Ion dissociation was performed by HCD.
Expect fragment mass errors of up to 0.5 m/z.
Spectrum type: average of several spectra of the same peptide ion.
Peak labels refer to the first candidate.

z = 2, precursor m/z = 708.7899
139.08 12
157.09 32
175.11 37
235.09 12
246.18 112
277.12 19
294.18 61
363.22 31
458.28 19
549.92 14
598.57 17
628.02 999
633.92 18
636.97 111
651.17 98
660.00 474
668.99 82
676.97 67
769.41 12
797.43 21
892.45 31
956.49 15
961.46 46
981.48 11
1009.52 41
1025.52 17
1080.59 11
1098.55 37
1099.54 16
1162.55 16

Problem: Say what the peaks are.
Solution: 175.11: y1, 246.18: y2, 651.17: y5, 294.18: b2, 157.09: y1-H2O, 1025.52: y9-H3PO4, 1162.55: y10-H3PO4, 277.12: b2-NH3, 363.22: b3-H3PO4, 797.43: b7-H3PO4, 660.00: precursor-H3PO4++

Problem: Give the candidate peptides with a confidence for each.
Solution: RHS(+79.97)FSAEM(+15.99)EAR
Reliability: 95%